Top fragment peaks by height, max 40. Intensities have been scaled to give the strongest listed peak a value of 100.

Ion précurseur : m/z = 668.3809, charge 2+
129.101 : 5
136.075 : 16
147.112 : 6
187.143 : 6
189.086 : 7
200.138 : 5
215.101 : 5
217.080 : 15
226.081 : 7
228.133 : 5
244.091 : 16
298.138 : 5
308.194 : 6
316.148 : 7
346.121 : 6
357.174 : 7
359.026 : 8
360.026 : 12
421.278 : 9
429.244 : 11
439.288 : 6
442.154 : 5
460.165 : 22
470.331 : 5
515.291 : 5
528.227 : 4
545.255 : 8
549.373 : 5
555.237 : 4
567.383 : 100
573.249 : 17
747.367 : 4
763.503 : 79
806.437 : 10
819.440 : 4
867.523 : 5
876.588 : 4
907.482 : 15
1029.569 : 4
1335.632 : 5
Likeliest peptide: SEENIPVPPLIK (99%)
PTMs: none
Error: +2.0 ppm
Backbone bonds with an ion: 7 of 11
Measured neutral mass: 1334.747 Da
What each peak is:
129.101 : 5 y1-18
136.075 : 16 unknown
147.112 : 6 y1
187.143 : 6 unknown
189.086 : 7 a2
200.138 : 5 int(NI-28)
215.101 : 5 unknown
217.080 : 15 b2
226.081 : 7 int(EN-18)
228.133 : 5 int(NI)
244.091 : 16 int(EN)
298.138 : 5 unknown
308.194 : 6 int(PPL)
316.148 : 7 unknown
346.121 : 6 b3
357.174 : 7 int(ENI)
359.026 : 8 unknown
360.026 : 12 unknown
421.278 : 9 int(PPLI)
429.244 : 11 unknown
439.288 : 6 unknown
442.154 : 5 b4-18
460.165 : 22 b4
470.331 : 5 y4
515.291 : 5 unknown
528.227 : 4 unknown
545.255 : 8 a5
549.373 : 5 unknown
555.237 : 4 b5-18
567.383 : 100 y5
573.249 : 17 b5
747.367 : 4 unknown
763.503 : 79 y7
806.437 : 10 unknown
819.440 : 4 unknown
867.523 : 5 unknown
876.588 : 4 y8
907.482 : 15 unknown
1029.569 : 4 unknown
1335.632 : 5 unknown

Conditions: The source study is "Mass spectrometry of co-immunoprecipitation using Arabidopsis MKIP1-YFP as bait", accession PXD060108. In terms of species, the sample is from Arabidopsis thaliana. Conditions of this sample: strain: Col-0; extract: anti-YFP co-immunoprecipitate. Protease for the digest: trypsin. Instrument | Q Exactive. Multiply charged fragments may be listed at their singly charged m/z, since the data were charge-deconvoluted.